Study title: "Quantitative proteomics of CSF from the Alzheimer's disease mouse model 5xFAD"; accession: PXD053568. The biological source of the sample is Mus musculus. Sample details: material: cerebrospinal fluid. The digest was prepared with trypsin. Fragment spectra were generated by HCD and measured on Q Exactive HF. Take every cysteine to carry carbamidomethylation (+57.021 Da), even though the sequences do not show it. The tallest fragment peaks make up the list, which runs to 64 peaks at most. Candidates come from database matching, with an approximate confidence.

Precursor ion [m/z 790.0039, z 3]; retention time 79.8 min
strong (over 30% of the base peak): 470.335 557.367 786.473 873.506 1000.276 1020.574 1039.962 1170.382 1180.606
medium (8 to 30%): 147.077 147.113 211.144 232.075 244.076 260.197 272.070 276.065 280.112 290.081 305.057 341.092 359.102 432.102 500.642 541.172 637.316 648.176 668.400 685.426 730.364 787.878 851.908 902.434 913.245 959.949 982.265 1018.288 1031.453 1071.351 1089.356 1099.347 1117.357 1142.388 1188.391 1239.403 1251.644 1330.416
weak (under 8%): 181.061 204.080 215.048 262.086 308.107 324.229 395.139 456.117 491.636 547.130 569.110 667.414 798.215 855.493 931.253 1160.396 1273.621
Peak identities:
147.113: y1 +K
260.197: y2 +L
470.335: y4 +PL
557.367: y5 +S
685.426: y6 +Q
786.473: y7 +T
873.506: y8 +S
1020.574: y9 +F
1180.606: y10 +C
1251.644: y11 +A
787.878: y14²⁺ +D[Cation:Na]SV
851.908: y15²⁺ +Q
902.434: y16²⁺ +T
959.949: y17²⁺ +D
1039.962: y18²⁺ +C
290.081: b2 +EC
931.253: b7
1018.288: b8 +S
1117.357: b9 +V
1188.391: b10 +A
667.414: y6-H2O
668.400: y6-NH3
855.493: y8-H2O
1031.453: y18-NH3²⁺
272.070: b2-H2O
432.102: b3-H2O
547.130: b4-H2O
648.176: b5-H2O
913.245: b7-H2O
1000.276: b8-H2O
1099.347: b9-H2O
1170.382: b10-H2O
1330.416: b11-H2O
262.086: a2
1089.356: a9
1160.396: a10
204.080: AC-CO internal
211.144: PL internal
232.075: AC internal
276.065: CD internal
280.112: CF-CO internal
308.107: CF internal
324.229: PLL internal
395.139: CFS internal
Leading candidate: ECCDTQDSVACFSTQSPLLK with a sodium ion in place of a proton (+21.982 Da) (unlocalised) (fairly high)
Source protein: Vitamin D-binding protein (Gc, P21614) | Organism: Mus musculus